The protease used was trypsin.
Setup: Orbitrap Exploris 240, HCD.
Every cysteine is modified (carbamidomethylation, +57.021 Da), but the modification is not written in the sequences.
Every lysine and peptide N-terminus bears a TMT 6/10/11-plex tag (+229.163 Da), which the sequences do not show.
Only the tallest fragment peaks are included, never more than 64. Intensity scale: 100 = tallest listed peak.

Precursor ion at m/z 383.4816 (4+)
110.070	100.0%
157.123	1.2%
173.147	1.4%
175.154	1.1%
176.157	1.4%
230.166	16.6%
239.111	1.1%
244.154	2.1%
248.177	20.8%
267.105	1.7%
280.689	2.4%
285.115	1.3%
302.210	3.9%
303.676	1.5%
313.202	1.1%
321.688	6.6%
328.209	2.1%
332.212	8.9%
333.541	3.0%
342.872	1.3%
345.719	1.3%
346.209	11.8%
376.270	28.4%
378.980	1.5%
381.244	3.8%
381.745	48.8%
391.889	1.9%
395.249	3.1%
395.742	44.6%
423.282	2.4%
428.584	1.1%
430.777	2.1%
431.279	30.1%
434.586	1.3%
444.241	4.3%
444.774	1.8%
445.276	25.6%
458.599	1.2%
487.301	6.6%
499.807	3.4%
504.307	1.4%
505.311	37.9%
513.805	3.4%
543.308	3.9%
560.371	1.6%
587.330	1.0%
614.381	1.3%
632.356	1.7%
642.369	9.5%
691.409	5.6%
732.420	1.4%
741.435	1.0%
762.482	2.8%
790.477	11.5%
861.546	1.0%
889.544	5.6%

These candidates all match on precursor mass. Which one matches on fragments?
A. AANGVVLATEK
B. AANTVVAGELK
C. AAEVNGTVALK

Answer: A

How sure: 99%
Peak annotations:
- y(1), 376.270
- y(2), 505.311
- y(5), 790.477
- y(5)(2+), 395.742
- y(6), 889.544
- y(6)(2+), 445.276
- b(5), 642.369
- b(6), 741.435
- y(2)-H2O, 487.301
- y(2)-H2O(2+), 244.154
- precursor-H2O(4+), 378.980
- tag ion, 230.166